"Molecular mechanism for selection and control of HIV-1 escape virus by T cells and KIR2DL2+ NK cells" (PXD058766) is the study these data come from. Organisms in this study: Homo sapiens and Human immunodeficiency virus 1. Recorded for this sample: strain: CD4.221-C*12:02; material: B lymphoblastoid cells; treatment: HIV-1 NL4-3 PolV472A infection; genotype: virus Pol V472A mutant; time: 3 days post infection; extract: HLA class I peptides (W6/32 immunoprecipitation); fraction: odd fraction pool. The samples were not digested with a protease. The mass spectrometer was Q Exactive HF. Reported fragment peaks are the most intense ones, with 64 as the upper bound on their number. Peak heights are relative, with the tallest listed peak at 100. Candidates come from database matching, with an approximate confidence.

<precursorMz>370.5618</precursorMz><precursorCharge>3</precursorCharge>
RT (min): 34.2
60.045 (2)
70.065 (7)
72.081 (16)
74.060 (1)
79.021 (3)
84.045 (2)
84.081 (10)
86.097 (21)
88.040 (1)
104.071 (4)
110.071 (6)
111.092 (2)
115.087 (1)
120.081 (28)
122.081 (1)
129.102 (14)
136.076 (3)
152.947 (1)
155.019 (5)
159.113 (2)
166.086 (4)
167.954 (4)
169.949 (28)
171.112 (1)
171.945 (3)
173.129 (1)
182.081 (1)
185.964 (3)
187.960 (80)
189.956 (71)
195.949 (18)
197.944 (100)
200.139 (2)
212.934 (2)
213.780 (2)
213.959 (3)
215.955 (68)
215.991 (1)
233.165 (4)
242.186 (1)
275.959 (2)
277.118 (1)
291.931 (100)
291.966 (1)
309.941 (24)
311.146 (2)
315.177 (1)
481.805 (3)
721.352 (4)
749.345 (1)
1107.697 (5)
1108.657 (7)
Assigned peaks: imm V (72.081); imm E-18 (84.045); imm K-17 (84.081); imm L/I (86.097); imm F (120.081); y(1) (166.086); a(2) (233.165); y(2)-18 (277.118); y(8)(2+) (481.805)
Call: FLKKVAKEF
Certainty: 0.85
Elemental formula: C55H88N12O12; Bond coverage: 2 of 8; Protein match: Nuclear protein localization protein 4 homolog (NPLOC4, Q8TAT6); Taxon: Homo sapiens